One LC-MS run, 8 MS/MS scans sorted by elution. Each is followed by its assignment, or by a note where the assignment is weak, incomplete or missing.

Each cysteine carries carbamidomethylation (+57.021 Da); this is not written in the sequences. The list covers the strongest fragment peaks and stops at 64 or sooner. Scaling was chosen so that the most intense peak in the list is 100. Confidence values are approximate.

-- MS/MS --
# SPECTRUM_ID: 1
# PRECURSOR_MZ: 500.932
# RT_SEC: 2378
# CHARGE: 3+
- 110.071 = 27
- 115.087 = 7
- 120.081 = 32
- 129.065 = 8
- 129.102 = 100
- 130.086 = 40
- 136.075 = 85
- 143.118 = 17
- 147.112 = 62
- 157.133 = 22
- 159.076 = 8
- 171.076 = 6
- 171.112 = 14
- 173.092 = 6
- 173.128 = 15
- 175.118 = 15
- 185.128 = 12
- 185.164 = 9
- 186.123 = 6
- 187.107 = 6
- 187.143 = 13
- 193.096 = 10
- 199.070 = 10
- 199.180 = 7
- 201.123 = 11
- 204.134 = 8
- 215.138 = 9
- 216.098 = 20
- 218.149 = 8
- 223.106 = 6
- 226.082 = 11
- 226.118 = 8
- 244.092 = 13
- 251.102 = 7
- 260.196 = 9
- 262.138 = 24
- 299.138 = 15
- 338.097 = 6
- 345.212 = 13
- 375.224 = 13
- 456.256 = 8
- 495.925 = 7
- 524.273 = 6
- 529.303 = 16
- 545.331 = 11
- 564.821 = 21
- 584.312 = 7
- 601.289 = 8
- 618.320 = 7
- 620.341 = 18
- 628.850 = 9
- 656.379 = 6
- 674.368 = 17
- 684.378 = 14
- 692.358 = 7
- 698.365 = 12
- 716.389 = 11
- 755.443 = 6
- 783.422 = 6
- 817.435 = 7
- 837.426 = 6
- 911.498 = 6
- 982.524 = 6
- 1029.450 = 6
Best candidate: NEQAGAIRDAVLDK picked at isotope +1, confident, 99%
Formula: C62H106N20O23
Fragment annotation: [(129.102, "y1-H2O+"), (130.086, "y1-NH3+"), (147.112, "y1+"), (216.098, "a2+"), (226.082, "b2-H2O+"), (244.092, "b2+"), (262.138, "y2+"), (375.224, "y3+"), (456.256, "int AIRD"), (529.303, "y10++"), (545.331, "y5+"), (564.821, "y11++"), (620.341, "y12-NH3++"), (628.850, "y12++")]

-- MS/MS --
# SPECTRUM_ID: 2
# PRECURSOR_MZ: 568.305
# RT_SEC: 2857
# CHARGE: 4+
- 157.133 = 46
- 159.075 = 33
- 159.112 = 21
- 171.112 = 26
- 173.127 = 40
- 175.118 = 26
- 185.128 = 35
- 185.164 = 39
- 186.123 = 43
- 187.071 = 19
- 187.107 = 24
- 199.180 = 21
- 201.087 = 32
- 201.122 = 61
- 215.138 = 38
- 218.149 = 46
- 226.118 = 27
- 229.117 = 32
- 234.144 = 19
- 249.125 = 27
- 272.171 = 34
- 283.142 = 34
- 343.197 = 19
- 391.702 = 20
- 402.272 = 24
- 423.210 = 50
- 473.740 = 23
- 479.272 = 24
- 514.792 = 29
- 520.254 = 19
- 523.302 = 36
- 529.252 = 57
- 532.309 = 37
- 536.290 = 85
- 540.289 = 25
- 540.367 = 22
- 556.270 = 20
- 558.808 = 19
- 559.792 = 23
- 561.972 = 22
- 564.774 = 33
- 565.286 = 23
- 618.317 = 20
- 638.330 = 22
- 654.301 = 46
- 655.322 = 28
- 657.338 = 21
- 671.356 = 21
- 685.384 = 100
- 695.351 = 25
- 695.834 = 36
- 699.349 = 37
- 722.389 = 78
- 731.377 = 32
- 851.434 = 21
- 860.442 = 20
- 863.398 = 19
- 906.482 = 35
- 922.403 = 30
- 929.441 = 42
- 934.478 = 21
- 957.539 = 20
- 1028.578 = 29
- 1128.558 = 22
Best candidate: ERHIYTEQAIASGKPADIAAK picked at isotope +1, confident, 99%
Formula: C99H161N29O32
Fragment annotation: [(201.122, "y2-NH3+"), (218.149, "y2+"), (343.197, "y7++"), (391.702, "b6-H2O++"), (402.272, "y4+"), (423.210, "b3+"), (479.272, "y10++"), (514.792, "y11++"), (520.254, "b8-H2O++"), (529.252, "b8++"), (536.290, "b4+"), (556.270, "b9-NH3++"), (564.774, "b9++"), (685.384, "y7+"), (699.349, "b5+"), (929.441, "b7+"), (934.478, "b17++"), (957.539, "y10+"), (1028.578, "y11+"), (1128.558, "b9+")]

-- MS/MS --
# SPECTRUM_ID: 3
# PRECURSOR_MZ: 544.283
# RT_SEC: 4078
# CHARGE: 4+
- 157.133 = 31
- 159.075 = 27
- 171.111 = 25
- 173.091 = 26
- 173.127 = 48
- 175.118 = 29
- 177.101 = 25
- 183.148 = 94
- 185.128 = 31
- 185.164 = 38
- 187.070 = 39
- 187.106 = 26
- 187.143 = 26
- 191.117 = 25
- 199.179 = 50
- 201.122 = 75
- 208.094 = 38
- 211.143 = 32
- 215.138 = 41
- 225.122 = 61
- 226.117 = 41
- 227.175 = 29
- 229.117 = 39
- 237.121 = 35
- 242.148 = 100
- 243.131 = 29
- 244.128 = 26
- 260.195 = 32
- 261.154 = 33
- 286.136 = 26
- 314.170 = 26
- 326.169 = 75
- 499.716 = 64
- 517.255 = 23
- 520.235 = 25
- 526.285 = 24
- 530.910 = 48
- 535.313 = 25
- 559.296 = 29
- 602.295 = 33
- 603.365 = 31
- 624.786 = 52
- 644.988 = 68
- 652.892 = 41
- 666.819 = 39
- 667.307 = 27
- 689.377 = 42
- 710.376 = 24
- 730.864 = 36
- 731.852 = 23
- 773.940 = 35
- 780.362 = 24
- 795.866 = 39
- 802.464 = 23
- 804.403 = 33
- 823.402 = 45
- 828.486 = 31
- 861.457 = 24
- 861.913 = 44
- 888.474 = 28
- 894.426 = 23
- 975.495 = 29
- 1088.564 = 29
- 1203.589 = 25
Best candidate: LQPLDFKEN[Deamidated]AEQ[Deamidated]SRAAINK, probable, 90%; alternatively LQPLDFKEN[Deamidated]AEQSRAAIN[Deamidated]K, unlikely, 5%
Too few site-determining ions to place the modification firmly.
Formula: C94H152N26O33
Fragment annotation under the best match: [(225.122, "b2-NH3+"), (242.148, "b2+"), (244.128, "y2-NH3+"), (261.154, "y2+"), (326.169, "int PLD"), (520.235, "int DFKE"), (602.295, "y11++"), (644.988, "y17+++"), (666.819, "y12++"), (730.864, "y13++"), (804.403, "y14++"), (861.913, "y15++"), (888.474, "y8+"), (1088.564, "y10+"), (1203.589, "y11+")]

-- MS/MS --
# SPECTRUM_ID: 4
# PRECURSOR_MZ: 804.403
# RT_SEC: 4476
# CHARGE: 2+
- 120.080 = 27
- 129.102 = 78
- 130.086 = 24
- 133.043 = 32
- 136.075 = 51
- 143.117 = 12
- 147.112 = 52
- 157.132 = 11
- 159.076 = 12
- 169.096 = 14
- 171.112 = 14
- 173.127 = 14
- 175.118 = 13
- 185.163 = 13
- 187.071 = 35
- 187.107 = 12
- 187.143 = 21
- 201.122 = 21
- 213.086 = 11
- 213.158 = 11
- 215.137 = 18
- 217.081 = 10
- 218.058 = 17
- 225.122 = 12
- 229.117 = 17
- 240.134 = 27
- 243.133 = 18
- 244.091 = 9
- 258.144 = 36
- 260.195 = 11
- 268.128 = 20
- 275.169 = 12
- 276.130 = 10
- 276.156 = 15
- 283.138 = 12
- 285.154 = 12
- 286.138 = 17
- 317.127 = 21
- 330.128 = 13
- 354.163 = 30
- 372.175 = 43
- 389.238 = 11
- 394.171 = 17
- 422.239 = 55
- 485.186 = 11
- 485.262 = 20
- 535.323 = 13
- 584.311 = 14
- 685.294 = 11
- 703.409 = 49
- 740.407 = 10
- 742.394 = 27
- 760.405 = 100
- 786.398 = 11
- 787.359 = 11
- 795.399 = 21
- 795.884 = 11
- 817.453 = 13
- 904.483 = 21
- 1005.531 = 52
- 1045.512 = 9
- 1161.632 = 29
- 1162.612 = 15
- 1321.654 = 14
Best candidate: Q[Deamidated]GVCGVTSNPAIFQK picked at isotope +1, probable, 90%
Formula: C69H111N19O23S
Fragment annotation: [(120.080, "imm(F)"), (129.102, "y1-H2O+"), (130.086, "y1-NH3+"), (133.043, "imm(C(cam))"), (147.112, "y1+"), (159.076, "a2+"), (187.071, "b2+"), (258.144, "a3+"), (268.128, "b3-H2O+"), (275.169, "y2+"), (283.138, "int NPA"), (286.138, "b3+"), (317.127, "int GVC"), (422.239, "y3+"), (485.186, "b5-H2O+"), (535.323, "y4+"), (685.294, "b7-H2O+"), (703.409, "y6+"), (817.453, "y7+"), (904.483, "y8+"), (1005.531, "y9+"), (1161.632, "y11+"), (1321.654, "y12+")]

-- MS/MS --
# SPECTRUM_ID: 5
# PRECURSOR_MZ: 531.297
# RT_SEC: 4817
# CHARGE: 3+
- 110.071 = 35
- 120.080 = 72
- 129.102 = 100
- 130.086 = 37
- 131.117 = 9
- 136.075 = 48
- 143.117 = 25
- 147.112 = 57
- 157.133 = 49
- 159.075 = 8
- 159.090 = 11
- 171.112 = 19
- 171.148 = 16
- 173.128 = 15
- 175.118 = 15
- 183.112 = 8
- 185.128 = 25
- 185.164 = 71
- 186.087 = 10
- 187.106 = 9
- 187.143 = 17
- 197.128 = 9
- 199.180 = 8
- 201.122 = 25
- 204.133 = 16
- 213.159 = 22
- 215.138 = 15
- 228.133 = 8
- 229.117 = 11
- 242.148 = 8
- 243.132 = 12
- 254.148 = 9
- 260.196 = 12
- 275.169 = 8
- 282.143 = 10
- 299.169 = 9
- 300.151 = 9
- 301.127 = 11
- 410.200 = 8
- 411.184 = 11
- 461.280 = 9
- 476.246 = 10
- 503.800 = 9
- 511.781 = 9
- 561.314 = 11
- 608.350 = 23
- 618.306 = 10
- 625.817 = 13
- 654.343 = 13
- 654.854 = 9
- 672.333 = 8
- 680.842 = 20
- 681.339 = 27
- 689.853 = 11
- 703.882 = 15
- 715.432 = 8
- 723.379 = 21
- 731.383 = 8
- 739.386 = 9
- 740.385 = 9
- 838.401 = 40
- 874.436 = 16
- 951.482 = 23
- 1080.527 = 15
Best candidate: IQEVDYKQVDLLK picked at isotope +1, confident, 99%
Formula: C72H119N17O23
Fragment annotation: [(129.102, "y1-H2O+"), (130.086, "y1-NH3+"), (136.075, "imm(Y)"), (147.112, "y1+"), (187.143, "y3++"), (242.148, "b2+"), (260.196, "y2+"), (503.800, "y8++"), (561.314, "y9++"), (715.432, "y6+"), (739.386, "y12++")]

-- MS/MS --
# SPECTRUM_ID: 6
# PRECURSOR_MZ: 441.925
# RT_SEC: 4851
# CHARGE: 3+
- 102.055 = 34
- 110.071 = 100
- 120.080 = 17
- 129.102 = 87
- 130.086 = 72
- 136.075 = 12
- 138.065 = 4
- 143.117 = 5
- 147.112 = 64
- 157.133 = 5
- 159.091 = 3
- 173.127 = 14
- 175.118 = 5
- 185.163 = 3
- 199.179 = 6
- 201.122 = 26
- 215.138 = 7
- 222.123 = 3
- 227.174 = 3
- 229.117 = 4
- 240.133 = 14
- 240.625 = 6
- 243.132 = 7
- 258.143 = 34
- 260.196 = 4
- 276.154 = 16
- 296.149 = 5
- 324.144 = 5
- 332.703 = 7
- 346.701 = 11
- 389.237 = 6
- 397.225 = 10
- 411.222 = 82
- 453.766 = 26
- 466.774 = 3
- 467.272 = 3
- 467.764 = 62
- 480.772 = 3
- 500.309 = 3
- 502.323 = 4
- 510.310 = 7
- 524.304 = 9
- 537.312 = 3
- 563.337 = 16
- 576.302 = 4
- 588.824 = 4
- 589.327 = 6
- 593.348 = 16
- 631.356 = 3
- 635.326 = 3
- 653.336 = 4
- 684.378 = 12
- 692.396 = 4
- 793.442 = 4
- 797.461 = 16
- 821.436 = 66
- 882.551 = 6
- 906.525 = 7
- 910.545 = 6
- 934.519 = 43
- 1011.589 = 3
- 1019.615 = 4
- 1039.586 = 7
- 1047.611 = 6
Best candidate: HWRLVEIIEK picked at isotope +1, confident, 99%
Formula: C62H99N17O15
Fragment annotation: [(102.055, "imm(E)"), (110.071, "imm(H)"), (129.102, "y1-H2O+"), (130.086, "y1-NH3+"), (147.112, "y1+"), (159.091, "imm(W)"), (199.179, "int II-CO"), (201.122, "int VE-CO"), (215.138, "int EI-CO"), (227.174, "int II"), (229.117, "int VE"), (240.625, "b3++"), (243.132, "int EI"), (258.143, "y2-H2O+"), (276.154, "y2+"), (296.149, "a2+"), (324.144, "b2+"), (346.701, "b5++"), (389.237, "y3+"), (411.222, "b6++"), (467.764, "b7++"), (500.309, "y8++"), (502.323, "y4+"), (524.304, "b8++"), (576.302, "b4-NH3+"), (588.824, "b9++"), (589.327, "b9++ isotope"), (593.348, "y9++"), (631.356, "y5+"), (692.396, "b5+"), (793.442, "a6+"), (821.436, "b6+"), (906.525, "a7+"), (934.519, "b7+"), (1047.611, "b8+")]

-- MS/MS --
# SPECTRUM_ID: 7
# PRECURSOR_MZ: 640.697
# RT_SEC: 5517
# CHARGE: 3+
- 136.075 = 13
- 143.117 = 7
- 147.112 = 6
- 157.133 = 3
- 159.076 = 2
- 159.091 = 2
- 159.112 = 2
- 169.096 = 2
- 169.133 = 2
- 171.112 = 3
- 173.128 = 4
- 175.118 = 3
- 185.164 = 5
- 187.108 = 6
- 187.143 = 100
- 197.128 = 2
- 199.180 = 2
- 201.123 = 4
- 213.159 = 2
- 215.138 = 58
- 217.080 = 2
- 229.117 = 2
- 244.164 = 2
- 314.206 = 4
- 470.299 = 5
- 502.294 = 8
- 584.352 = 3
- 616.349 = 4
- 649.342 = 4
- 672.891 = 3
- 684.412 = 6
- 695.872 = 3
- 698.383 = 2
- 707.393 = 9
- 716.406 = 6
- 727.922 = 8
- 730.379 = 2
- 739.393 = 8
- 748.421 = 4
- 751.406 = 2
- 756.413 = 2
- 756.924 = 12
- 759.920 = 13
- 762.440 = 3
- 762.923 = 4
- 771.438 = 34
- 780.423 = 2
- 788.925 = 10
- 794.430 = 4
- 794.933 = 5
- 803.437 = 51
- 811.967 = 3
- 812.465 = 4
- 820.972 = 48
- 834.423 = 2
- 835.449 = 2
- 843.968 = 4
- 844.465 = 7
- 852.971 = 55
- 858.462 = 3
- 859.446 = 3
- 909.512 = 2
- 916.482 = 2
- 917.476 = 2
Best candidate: TLVSSSLIDRVVAAM[Oxidation]GRK picked at isotope +1, confident, 99%
Formula: C81H147N25O26S
Fragment annotation: [(143.117, "int VA-CO"), (147.112, "y1+"), (159.112, "int VS-CO"), (169.096, "int VS-H2O"), (171.112, "int VA"), (173.128, "int SL-CO"), (185.164, "int LV-CO"), (187.108, "int VS"), (187.143, "a2+"), (197.128, "b2-H2O+"), (201.123, "int SL"), (213.159, "int LV"), (215.138, "b2+"), (229.117, "int ID"), (314.206, "b3+"), (502.294, "y9++"), (584.352, "y11-CH4SO++"), (616.349, "y11++"), (649.342, "y6+"), (672.891, "y12++"), (684.412, "y7-CH4SO+"), (716.406, "y13++"), (727.922, "y14-CH4SO++"), (751.406, "y14-NH3++"), (759.920, "y14++"), (771.438, "y15-CH4SO++"), (780.423, "b15++"), (794.430, "y15-H2O++"), (794.933, "y15-H2O++ isotope"), (803.437, "y15++"), (820.972, "y16-CH4SO++"), (843.968, "y16-H2O++"), (844.465, "y16-NH3++"), (852.971, "y16++"), (909.512, "y17++")]

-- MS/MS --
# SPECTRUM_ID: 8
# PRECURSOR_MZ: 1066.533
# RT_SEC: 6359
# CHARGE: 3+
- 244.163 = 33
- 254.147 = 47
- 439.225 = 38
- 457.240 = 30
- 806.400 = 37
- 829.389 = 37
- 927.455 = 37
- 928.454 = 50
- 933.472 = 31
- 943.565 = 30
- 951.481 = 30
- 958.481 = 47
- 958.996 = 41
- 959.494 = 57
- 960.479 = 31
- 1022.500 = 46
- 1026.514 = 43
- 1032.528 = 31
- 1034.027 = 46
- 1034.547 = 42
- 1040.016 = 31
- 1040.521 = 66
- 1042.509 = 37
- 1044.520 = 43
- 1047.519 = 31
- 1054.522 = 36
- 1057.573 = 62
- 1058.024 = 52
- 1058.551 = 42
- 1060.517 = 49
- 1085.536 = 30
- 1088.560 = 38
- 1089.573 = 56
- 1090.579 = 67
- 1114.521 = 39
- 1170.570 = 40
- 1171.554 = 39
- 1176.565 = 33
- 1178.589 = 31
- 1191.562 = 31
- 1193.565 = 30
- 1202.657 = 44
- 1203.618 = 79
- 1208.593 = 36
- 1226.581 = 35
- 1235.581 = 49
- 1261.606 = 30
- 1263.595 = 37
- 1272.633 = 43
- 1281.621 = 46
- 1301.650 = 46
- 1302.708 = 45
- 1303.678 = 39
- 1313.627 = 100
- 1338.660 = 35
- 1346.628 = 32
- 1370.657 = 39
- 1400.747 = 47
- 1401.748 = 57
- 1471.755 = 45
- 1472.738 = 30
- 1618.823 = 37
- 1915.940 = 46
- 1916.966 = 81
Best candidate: GQGTIIGVGAM[Oxidation]DYPAEFAGASQDRLAELGVGK picked at isotope +3, possible, 50%; alternatively GQGTIIGVGAM[Oxidation]DYPAEFAGASQ[Deamidated]DRLAELGVGK picked at isotope +2, unlikely, 5%
The extra dalton could be deamidation or an isotope peak.
Fragment annotation under the best match: [(439.225, "b5-H2O+"), (457.240, "b5+"), (958.481, "y19++"), (1040.016, "y20++"), (1040.521, "y20++ isotope"), (1057.573, "y10+"), (1226.581, "y24-NH3++"), (1261.606, "b25++"), (1400.747, "y14+"), (1401.748, "y14+ isotope"), (1471.755, "y15+"), (1618.823, "y16+"), (1915.940, "y19+")]

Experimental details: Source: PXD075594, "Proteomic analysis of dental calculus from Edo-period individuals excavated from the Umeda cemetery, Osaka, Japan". Conditions of this sample: organism: Homo sapiens; material: dental calculus (archaeological). The proteins had been digested by trypsin. Fragmentation: HCD; instrument: Q Exactive Plus.